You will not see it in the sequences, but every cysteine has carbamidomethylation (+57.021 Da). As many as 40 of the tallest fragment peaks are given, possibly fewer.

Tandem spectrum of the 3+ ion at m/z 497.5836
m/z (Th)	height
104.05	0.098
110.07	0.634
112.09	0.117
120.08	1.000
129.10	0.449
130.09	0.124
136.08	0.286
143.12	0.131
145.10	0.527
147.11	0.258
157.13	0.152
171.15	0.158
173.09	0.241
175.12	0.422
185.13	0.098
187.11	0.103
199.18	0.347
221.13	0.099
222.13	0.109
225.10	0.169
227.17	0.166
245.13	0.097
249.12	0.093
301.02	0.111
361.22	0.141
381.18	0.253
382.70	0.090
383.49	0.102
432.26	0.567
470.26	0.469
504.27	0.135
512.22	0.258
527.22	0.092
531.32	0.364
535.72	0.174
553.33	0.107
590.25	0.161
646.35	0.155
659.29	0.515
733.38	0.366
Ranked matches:
1. HSGVMFVSDVAVSR	99%
PTMs: none | Monoisotopic mass: 1489.7347 Da | Precursor mass error: -3.9 ppm | Explained intensity: 53% | Bond coverage: 10 of 13 | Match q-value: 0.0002 | From protein: Nitrogen regulatory protein P-II (NITMOv2_3003, A0A0K2GEN6) | Location: 81-94 | Taxon: Nitrospira moscoviensis | Observed mass: 1489.729 Da
Interpreted peaks: imm(M) at 104.05 | imm(H) at 110.07 | imm(R-NH3) at 112.09 | imm(F) at 120.08 | y1 at 175.12 | int VS at 187.11 | b2 at 225.10 | y2-NH3 at 245.13 | y3 at 361.22 | b4 at 381.18 | y4 at 432.26 | b5 at 512.22 | y5 at 531.32 | y6 at 646.35 | b6 at 659.29 | y7 at 733.38

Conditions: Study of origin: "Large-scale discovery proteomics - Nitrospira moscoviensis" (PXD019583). Sample from Nitrospira moscoviensis. Conditions of this sample: run type: fraction series; strain: M-1; genome: NZ_CP011801.1; material: cells; medium: NOB mineral salts medium with nitrite; setting: membrane bioreactor, steady state; extract: soluble protein fraction, high pH reversed-phase fractionated; fraction: high pH fraction 5. Protease for the digest: trypsin. Acquired on Q Exactive.